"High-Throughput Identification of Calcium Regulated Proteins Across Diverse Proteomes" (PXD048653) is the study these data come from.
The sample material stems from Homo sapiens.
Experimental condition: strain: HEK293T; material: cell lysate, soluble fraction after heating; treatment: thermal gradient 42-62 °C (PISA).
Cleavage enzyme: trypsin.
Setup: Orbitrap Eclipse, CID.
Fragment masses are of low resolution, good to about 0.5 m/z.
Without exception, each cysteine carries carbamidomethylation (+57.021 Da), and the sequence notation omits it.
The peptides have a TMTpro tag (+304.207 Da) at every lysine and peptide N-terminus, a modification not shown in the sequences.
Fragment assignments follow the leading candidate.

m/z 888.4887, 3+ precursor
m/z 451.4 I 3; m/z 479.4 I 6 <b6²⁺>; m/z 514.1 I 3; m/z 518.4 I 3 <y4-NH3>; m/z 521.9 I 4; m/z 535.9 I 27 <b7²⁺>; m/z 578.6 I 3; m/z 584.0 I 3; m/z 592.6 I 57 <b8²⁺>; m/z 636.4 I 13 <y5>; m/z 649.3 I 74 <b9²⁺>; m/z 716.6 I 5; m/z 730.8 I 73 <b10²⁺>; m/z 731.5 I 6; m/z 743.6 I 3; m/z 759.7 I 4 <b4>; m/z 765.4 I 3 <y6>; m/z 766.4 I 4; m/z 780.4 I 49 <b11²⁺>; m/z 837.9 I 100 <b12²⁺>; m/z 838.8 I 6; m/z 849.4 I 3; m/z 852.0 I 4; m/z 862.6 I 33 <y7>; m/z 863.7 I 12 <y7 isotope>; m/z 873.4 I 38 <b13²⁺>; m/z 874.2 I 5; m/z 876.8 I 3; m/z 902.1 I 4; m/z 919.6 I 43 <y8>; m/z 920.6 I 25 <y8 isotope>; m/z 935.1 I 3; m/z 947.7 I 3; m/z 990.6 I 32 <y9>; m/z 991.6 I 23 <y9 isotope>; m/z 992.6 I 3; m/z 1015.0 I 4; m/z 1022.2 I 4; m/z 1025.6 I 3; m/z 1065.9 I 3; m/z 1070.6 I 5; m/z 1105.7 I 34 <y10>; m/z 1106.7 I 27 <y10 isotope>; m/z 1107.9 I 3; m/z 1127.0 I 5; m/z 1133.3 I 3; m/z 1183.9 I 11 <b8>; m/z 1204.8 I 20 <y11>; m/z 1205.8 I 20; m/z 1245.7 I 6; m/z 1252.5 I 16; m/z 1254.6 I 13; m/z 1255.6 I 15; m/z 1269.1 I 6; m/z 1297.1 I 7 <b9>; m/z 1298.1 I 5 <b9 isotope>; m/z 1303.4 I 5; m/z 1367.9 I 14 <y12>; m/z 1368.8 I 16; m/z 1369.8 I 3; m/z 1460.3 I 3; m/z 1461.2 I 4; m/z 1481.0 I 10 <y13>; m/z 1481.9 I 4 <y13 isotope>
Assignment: RIGQPTLLLYVDAGPETMTQR
P(correct): 0.99
Other possibilities: none in contention
Mods: only the fixed ones
Chemical formula: C111[13C]7H196N30[15N]2O35S
Monoisotopic mass: 2662.4437 Da
Precursor mass error: +0.2 ppm
Share of listed intensity explained: 78%
Bonds covered: 12 of 20
Source protein: Adenylate kinase isoenzyme 1 (AK1, P00568)
Order not shown by the fragments: R1-Q4, P5-T6, T17-R21